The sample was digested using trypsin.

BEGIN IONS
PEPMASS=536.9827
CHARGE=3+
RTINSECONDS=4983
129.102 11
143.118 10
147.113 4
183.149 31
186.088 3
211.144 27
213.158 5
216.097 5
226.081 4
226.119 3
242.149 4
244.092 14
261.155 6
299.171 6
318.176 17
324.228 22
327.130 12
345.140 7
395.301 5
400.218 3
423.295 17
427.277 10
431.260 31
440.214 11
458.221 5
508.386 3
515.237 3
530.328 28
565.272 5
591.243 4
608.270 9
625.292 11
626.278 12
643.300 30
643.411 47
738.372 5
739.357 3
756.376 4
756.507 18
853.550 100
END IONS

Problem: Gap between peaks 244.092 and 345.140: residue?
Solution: A difference of 101.048 is observed; it matches threonine (T), residue mass 101.048.

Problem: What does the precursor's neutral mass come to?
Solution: With 1.00728 as the proton mass, (m/z − 1.00728) × 3 = 1607.926 Da.

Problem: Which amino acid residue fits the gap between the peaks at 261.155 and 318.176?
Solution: A gap of 57.021 fits glycine (G), residue mass 57.021.

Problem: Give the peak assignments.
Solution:
147.113	y1
261.155	y2
318.176	y3
431.260	y4
530.328	y5
643.411	y6
853.550	y8
427.277	y8++
244.092	b2
345.140	b3
458.221	b4
643.300	b6
129.102	y1-H2O
226.081	b2-H2O
327.130	b3-H2O
440.214	b4-H2O
625.292	b6-H2O
626.278	b6-NH3
738.372	b7-H2O
739.357	b7-NH3
216.097	a2
183.149	internal IP-CO
186.088	internal QG
211.144	internal IP
213.158	internal LV
242.149	internal LQ
299.171	internal LQG
324.228	internal IPL
400.218	internal TLQG
423.295	internal PLLV

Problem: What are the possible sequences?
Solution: NETLQGIPLLVLGNK, probability 0.99

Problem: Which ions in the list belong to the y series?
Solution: y1, y2, y3, y4, y5, y6 and y8.

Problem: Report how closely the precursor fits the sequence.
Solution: With a calculated m/z of 536.9822, the error comes to +1.0 ppm.